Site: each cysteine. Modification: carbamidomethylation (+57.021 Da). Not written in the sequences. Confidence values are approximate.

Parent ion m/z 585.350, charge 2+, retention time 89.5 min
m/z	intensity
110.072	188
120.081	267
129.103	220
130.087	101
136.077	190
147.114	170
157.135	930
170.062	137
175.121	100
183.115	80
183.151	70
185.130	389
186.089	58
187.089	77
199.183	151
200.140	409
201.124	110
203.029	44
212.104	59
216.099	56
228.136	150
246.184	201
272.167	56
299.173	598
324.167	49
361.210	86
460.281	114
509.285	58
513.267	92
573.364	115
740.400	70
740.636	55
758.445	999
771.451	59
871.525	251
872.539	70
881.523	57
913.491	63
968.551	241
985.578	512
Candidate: AINIGQLVDVK
Confidence in the match: 99%
Mods: none
Formula: C52H92N14O16
Explained intensity: 72%
Bond coverage: 8 of 10
Source protein: Protein RRP5 homolog (PDCD11, Q14690)
Observed mass: 1168.685 Da
Order not shown by the fragments: A1-I2, G5-Q6
Ions assigned:
110.072	188	n/a
120.081	267	n/a
129.103	220	y1-H2O
130.087	101	y1-NH3
136.077	190	n/a
147.114	170	y1
157.135	930	a2
170.062	137	n/a
175.121	100	n/a
183.115	80	n/a
183.151	70	n/a
185.130	389	b2
186.089	58	internal GQ
187.089	77	n/a
199.183	151	n/a
200.140	409	internal IN-CO
201.124	110	n/a
203.029	44	n/a
212.104	59	n/a
216.099	56	n/a
228.136	150	internal IN
246.184	201	y2
272.167	56	n/a
299.173	598	b3
324.167	49	n/a
361.210	86	y3
460.281	114	y4
509.285	58	n/a
513.267	92	n/a
573.364	115	y5
740.400	70	n/a
740.636	55	n/a
758.445	999	y7
771.451	59	n/a
871.525	251	y8
872.539	70	n/a
881.523	57	n/a
913.491	63	n/a
968.551	241	y9-NH3
985.578	512	y9

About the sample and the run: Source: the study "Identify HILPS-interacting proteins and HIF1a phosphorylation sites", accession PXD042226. Sample: Homo sapiens. Recorded for this sample: material: RNA pull-down eluate; treatment: bait: biotinylated sense HILPS RNA. The digest was prepared with trypsin. Precursors were fragmented using HCD; instrument: Q Exactive.